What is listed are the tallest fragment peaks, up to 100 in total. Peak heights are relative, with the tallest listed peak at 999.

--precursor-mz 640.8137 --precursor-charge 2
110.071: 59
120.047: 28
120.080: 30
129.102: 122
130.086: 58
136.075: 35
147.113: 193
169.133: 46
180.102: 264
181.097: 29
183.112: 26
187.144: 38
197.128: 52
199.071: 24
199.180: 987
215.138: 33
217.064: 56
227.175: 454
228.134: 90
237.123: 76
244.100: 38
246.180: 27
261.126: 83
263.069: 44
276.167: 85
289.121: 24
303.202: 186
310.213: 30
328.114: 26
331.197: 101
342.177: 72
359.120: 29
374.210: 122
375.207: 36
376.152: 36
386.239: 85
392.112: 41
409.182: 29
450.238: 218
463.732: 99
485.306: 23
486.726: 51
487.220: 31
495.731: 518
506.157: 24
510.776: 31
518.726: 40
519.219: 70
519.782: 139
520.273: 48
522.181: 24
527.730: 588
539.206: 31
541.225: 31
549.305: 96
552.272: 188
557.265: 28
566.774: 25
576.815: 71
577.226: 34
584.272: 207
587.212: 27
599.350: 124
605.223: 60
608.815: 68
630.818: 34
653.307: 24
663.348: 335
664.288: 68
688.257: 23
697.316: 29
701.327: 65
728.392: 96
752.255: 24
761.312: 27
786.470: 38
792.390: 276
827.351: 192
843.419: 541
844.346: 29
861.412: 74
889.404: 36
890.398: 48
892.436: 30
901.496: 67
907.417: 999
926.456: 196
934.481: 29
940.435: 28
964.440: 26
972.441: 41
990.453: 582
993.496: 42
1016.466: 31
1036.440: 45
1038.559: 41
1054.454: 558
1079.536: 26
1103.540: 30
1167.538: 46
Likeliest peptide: LLM(+15.99)DENVM(+15.99)GVK
Confidence in the match: very high
Other contenders: nothing close
Chemical formula: C53H93N13O19S2 | Monoisotopic mass: 1279.6152 Da | Matched intensity: 72% | Backbone bonds with an ion: 10 of 10 | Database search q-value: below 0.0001
Peaks accounted for: y(1) = 147.11, y(2) = 246.18, y(3) = 303.20, y(4) = 450.24, y(5) = 549.31, y(6) = 663.35, y(7) = 792.39, y(8) = 907.42, y(9) = 1054.45, y(9)(2+) = 527.73, y(10) = 1167.54, y(10)(2+) = 584.27, b(2) = 227.18, b(3) = 374.21, y(1)-H2O = 129.10, y(1)-NH3 = 130.09, y(4)-CH4SO = 386.24, y(5)-CH4SO = 485.31, y(6)-CH4SO = 599.35, y(7)-CH4SO = 728.39, y(8)-CH4SO = 843.42, y(8)-H2O = 889.40, y(8)-NH3 = 890.40, y(9)-CH4SO = 990.45, y(9)-H2O = 1036.44, y(9)-CH4SO(2+) = 495.73, y(9)-H2O(2+) = 518.73, y(9)-NH3(2+) = 519.22, y(10)-CH4SO = 1103.54, y(10)-CH4SO(2+) = 552.27, b(3)-CH4SO = 310.21, a(2) = 199.18, precursor-CH4SO(2+) = 608.82, int(LM(+15.99)) = 261.13, int(M(+15.99)D) = 263.07, int(DEN) = 359.12, int(LM(+15.99)D) = 376.15, int(M(+15.99)DE) = 392.11, int(M(+15.99)DEN) = 506.16

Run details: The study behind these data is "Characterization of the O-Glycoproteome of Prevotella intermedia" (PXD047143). The material is from Prevotella intermedia ATCC 25611 = DSM 20706. Sample conditions: strain: ATCC 25611. Proteolysis was carried out with trypsin. Run on Orbitrap Fusion Lumos.